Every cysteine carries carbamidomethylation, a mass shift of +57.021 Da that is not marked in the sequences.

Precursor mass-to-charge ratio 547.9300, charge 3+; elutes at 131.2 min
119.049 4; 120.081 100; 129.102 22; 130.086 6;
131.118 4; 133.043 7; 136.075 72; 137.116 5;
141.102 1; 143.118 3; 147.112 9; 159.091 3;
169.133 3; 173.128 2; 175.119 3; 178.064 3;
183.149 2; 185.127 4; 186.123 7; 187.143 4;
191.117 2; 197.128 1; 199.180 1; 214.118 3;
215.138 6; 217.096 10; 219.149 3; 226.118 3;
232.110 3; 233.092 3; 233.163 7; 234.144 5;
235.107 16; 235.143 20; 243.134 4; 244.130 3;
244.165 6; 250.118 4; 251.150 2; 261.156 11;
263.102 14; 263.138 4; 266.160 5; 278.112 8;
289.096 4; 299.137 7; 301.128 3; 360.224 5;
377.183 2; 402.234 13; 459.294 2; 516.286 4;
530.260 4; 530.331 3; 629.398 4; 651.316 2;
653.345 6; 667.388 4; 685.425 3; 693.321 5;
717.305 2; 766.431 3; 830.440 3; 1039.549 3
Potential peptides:
1. FDFLCQ[Deamidated]YHKPASK (confidence 0.90)
2. FDFLCQYHKPASK at M+1 (confidence 0.10)
Either deamidation, or the instrument picked a heavier isotope.
Mods: deamidation on Q6
Chemical formula: C76H108N18O21S
Calculated mass: 1640.7657 Da
Precursor mass error: +1.5 ppm
Matched intensity: 57%
Cleavages seen: 6 of 12
Source protein: Obg-like ATPase 1 (OLA1, Q9NTK5)
Position in protein: 71-83
Peak assignments under the best match:
120.081  imm F
136.075  imm Y
129.102  y1-H2O
235.107  a2
263.102  b2
402.234  y4
147.112  y1
133.043  imm C(cam)
130.086  y1-NH3
266.160  int HK
234.144  y2
667.388  y6
530.331  y5
301.128  int YH

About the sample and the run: The sample comes from Homo sapiens. Sample conditions: material: eutopic endometrial stromal cells; clinical group: control (no endometriosis); method: SILAC spike-in standard, Q Exactive LC-MS/MS. Digestion enzyme: trypsin. Fragmentation was done with HCD.